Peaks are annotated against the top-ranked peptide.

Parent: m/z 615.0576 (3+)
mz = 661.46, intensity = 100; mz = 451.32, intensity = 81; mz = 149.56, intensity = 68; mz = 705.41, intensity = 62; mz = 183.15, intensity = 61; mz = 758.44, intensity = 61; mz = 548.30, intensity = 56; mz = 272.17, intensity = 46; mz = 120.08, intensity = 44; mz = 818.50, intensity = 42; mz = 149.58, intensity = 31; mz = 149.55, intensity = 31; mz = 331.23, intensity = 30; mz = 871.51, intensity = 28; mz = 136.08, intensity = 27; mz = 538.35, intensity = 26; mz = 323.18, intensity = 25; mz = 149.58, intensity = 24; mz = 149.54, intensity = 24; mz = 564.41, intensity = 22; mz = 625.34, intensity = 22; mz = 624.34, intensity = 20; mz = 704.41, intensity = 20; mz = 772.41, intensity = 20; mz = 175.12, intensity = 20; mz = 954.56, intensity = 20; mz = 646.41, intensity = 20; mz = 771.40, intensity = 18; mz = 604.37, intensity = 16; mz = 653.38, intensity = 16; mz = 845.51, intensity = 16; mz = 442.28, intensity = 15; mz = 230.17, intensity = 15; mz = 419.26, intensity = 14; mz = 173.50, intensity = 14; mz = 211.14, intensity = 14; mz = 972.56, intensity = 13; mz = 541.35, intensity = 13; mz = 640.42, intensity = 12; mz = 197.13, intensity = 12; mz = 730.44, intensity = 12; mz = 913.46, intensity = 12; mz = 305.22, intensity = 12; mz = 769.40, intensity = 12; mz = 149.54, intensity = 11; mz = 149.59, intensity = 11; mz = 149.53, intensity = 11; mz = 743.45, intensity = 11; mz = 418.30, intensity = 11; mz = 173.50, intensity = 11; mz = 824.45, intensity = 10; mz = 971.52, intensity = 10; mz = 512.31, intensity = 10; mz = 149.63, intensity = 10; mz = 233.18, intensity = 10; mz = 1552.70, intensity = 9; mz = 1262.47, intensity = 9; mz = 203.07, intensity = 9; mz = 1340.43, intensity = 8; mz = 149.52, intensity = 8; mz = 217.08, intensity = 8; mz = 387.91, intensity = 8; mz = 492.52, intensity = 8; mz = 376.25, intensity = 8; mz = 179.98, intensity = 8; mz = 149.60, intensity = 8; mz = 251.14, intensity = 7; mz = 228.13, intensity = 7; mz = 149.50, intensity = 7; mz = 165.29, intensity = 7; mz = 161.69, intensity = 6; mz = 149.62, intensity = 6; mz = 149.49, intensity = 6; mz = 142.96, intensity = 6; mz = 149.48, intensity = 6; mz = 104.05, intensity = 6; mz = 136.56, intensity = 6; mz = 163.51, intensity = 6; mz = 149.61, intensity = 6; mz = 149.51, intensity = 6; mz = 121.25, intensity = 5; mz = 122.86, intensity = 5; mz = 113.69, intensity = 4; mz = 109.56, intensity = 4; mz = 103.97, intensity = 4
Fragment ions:
451.32,y1 +K[+304.2071]
564.41,y2 +L
661.46,y3 +P
331.23,y3^2
419.26,b1 +[+304.2071]-N
548.30,b2 +E
758.44,b4 +PL
972.56,b6 +LT
954.56,b6-H2O
730.44,a4
305.22,tag ion
Assignment: [+304.2071]-NEPLLTPIPLK[+304.2071]
Probability: 0.99
Modified residues: a TMTpro tag on the N-terminus and a TMTpro tag on K11
Elemental formula: C74[13C]14H149N15[15N]4O22
Mass error: +1.8 ppm
Matched intensity: 27%
Bonds covered: 7 of 10
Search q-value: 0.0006
Neutral mass: 1842.151 Da
Order taken from the database: P3-L4, L5-T6, P7-I8
Probable co-eluting peptide: [+304.2071]-AITDIIEMDSK[+304.2071], charge 3, m/z 615.35; its peaks: y2 538.35, y3 653.38, b4 705.41, b5 818.50, y5 913.46

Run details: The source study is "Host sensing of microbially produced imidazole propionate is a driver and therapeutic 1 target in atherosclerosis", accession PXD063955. The specimen is from Mus musculus. The digesting enzyme was trypsin. For these measurements the instrument was Orbitrap Fusion and fragmentation was done by HCD.